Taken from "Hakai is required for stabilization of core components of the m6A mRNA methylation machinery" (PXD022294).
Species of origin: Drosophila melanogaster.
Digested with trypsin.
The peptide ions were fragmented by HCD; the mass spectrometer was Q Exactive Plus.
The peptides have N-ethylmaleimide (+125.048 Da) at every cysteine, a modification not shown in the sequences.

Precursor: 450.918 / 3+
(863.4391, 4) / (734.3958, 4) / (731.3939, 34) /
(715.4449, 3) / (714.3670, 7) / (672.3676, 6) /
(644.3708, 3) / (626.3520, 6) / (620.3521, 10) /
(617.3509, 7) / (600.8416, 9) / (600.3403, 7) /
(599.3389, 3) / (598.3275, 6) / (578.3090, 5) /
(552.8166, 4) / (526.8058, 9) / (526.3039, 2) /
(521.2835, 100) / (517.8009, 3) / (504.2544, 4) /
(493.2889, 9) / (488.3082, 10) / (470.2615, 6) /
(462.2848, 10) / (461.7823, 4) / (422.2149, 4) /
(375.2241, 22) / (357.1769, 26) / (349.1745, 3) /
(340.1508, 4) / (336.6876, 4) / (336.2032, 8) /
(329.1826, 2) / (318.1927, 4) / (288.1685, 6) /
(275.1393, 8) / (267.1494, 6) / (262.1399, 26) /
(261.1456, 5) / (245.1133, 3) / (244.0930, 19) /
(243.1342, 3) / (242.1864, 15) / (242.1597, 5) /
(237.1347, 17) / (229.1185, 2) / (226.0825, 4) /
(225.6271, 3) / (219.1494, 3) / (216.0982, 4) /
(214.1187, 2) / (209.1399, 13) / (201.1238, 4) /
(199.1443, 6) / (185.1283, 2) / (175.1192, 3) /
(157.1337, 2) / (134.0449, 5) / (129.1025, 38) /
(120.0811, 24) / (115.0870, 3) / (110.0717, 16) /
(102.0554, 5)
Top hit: HVVNAVNEILKD
How sure: secure
Elemental formula: C59H99N17O19; Backbone bonds with an ion: 10 of 11; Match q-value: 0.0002; Organism: Drosophila melanogaster; Neutral mass: 1349.732 Da
Marked peaks: 102.0554: E immonium, 110.0717: H immonium, 134.0449: y1, 199.1443: internal-VV, 209.1399: a2, 214.1187: internal-VN, 216.0982: internal-NE-28, 225.6271: b4(2+), 226.0825: internal-NE-18, 237.1347: b2, 242.1864: internal-LK, 243.1342: internal-EI, 244.0930: internal-NE, 245.1133: y2-17, 261.1456: b5(2+), 262.1399: y2, 318.1927: b3-18, 336.2032: b3, 357.1769: internal-NEI, 375.2241: y3, 470.2615: internal-NEIL, 488.3082: y4, 493.2889: a5, 504.2544: b5-17, 521.2835: b5, 599.3389: y5-18, 600.8416: b11-17(2+), 617.3509: y5, 620.3521: b6, 714.3670: y6-17, 731.3939: y6, 734.3958: b7, 863.4391: b8